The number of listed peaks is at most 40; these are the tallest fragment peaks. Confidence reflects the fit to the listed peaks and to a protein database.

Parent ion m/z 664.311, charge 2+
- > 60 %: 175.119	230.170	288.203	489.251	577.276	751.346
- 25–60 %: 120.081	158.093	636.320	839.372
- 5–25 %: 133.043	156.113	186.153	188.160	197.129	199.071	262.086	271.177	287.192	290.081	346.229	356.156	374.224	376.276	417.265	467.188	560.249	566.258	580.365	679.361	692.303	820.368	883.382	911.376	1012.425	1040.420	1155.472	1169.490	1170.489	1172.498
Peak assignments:
| m/z | ion |
|---|---|
| 175.119 | y1 +R |
| 288.203 | y2 +L |
| 577.276 | y4 +C(cam)E |
| 692.303 | y5 +D |
| 839.372 | y6 +F |
| 287.192 | b1 +(tmt)-G |
| 374.224 | b2 +S |
| 489.251 | b3 +D |
| 636.320 | b4 +F |
| 751.346 | b5 +D |
| 911.376 | b6 +C(cam) |
| 1040.420 | b7 +E |
| 158.093 | y1-NH3 |
| 271.177 | y2-NH3 |
| 560.249 | y4-NH3 |
| 346.229 | a2 |
| 883.382 | a6 |
| 1012.425 | a7 |
| 262.086 | C(cam)E-CO internal |
| 290.081 | C(cam)E internal |
| 120.081 | imm(F) |
| 133.043 | imm(C(cam)) |
| 230.170 | cleaved tag |
Shortlist:
1. (tmt)-GSDFDC(cam)ELR	99%
Modifications: a TMT 6/10/11-plex tag on the N-terminus and carbamidomethylation on C6; Calculated monoisotopic mass: 1326.6077 Da; Explained intensity: 81%; Backbone bonds with an ion: 8 of 8; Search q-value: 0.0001; Organism: Mus musculus; Residues the ladder does not order: none

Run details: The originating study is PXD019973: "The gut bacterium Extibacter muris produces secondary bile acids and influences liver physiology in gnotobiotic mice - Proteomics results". In terms of species, the sample is from Mus musculus. Cleavage enzyme: trypsin. Source instrument: Q Exactive HF.